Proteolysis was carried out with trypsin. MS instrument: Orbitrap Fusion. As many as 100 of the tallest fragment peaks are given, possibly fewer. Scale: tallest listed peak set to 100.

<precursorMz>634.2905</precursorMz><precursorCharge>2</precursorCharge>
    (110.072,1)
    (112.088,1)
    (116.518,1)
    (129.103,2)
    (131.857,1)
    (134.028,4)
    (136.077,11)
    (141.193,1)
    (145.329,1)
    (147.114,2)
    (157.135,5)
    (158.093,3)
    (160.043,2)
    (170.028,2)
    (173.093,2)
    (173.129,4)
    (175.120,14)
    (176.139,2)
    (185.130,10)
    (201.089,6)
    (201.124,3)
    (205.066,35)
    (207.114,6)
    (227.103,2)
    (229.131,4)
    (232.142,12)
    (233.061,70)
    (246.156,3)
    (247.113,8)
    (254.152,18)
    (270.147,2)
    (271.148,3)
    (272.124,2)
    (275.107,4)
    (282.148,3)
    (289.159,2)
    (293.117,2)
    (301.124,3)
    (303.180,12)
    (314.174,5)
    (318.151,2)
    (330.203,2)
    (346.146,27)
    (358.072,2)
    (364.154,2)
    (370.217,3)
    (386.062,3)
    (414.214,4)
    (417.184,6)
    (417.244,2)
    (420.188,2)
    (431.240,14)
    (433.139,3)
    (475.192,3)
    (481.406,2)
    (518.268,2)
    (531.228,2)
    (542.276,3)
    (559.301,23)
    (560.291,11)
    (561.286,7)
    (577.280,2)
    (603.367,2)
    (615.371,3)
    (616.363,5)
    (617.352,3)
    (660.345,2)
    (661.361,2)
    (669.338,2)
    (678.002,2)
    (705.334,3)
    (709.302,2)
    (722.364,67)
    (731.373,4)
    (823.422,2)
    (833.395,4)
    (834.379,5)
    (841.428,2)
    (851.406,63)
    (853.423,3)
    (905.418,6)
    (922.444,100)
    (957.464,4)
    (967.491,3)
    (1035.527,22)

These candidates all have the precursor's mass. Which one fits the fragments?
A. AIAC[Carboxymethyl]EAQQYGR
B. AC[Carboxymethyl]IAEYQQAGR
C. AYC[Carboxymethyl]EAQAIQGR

Option: B; peptide: AC[Carboxymethyl]IAEYQQAGR. Counting the matched b and y ions gives 6 for A, 13 for B and 2 for C.

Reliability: 0.99
Annotated peaks: 175.120 = y1; 232.142 = y2; 303.180 = y3; 431.240 = y4; 559.301 = y5; 722.364 = y6; 851.406 = y7; 922.444 = y8; 1035.527 = y9; 518.268 = y9(2+); 233.061 = b2; 346.146 = b3; 417.184 = b4; 158.093 = y1-NH3; 414.214 = y4-NH3; 542.276 = y5-NH3; 705.334 = y6-NH3; 833.395 = y7-H2O; 834.379 = y7-NH3; 905.418 = y8-NH3; 205.066 = a2; 318.151 = a3; 157.135 = int(IA-CO); 173.093 = int(AE-CO); 185.130 = int(IA); 201.089 = int(AE); 247.113 = int(C[Carboxymethyl]I-CO); 275.107 = int(C[Carboxymethyl]I); 293.117 = int(EY); 314.174 = int(IAE); 364.154 = int(AEY); 475.192 = int(C[Carboxymethyl]IAE); 112.088 = imm(R-NH3); 136.077 = imm(Y)